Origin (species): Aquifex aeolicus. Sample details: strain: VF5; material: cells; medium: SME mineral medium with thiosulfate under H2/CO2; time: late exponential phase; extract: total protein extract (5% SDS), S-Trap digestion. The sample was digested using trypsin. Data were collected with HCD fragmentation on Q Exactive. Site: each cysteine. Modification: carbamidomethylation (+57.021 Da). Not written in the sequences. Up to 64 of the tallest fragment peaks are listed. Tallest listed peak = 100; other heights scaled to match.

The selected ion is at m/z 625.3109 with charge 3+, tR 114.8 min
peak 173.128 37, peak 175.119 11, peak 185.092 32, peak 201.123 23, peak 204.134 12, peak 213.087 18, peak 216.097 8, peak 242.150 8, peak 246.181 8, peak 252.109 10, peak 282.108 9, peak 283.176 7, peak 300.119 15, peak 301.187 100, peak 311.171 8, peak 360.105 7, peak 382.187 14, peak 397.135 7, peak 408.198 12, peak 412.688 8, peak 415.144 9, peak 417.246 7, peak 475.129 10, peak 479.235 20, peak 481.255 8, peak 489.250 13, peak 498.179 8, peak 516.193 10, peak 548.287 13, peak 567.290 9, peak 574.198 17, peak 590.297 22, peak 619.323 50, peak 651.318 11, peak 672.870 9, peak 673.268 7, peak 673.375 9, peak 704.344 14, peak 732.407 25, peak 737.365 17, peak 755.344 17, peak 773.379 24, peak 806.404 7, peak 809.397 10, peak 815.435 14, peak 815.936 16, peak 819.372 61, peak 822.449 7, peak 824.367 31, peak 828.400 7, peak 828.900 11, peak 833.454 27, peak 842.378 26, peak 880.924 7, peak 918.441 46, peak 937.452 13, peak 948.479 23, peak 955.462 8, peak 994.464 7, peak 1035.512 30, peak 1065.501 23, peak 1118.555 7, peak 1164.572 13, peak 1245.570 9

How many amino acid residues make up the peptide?
The peptide has 17 residues.

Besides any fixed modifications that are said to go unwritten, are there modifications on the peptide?
Negative.

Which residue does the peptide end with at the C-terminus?
K (lysine).

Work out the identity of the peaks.
204.134: y_2 +GK, 301.187: y_3 +P, 489.250: y_5 +GM, 590.297: y_6 +T, 737.365: y_7 +F, 994.464: y_9 +EQ, 1065.501: y_10 +A, 1164.572: y_11 +V, 651.318: y_12^2+ +H, 773.379: y_14^2+ +PF, 880.924: y_16^2+ +SQ, 201.123: b_2 +LS, 283.176: y_3-H2O, 828.400: y_15-H2O^2+, 828.900: y_15-NH3^2+, 311.171: b_3-H2O, 173.128: a_2, 382.187: internal PFH, 481.255: internal PFHV

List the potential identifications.
LSQPFHVAEQFTGMPGK
Estimated probability: 99%

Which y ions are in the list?
y2, y3, y5, y6, y7, y9, y10, y11, y12, y14 and y16.

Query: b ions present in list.
b2.

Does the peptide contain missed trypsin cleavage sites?
No.